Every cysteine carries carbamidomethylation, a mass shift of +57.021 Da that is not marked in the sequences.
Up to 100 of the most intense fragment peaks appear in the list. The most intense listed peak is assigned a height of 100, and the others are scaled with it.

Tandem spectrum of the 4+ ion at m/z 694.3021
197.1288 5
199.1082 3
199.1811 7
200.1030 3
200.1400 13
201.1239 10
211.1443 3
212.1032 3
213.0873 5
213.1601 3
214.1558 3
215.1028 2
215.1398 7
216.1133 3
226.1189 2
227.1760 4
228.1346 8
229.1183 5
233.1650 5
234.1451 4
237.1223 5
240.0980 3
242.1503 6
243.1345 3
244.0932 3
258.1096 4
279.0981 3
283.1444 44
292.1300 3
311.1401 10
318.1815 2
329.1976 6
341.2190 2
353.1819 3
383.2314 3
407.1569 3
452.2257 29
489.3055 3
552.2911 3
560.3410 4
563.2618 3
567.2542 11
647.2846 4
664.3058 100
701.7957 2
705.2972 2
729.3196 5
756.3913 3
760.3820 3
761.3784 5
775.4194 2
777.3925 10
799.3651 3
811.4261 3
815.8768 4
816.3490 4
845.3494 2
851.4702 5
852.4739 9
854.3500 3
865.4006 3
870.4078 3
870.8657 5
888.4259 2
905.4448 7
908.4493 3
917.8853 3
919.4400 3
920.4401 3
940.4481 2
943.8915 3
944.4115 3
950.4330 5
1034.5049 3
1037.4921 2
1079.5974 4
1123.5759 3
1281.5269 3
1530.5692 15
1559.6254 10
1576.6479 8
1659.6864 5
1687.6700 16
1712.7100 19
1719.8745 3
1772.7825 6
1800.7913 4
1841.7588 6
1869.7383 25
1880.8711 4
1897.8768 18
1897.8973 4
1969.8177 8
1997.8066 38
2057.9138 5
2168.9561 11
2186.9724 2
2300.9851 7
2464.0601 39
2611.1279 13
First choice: unidentified
Neutral mass: 2773.179 Da

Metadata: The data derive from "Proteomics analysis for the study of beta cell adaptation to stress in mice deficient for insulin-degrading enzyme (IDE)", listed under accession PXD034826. Source species: Mus musculus. The sample: strain: NOD; material: pancreatic islets. Digest: trypsin. Data acquired on timsTOF. The peak lists were processed by MaxQuant, which moves fragments of known charge to their 1+ m/z.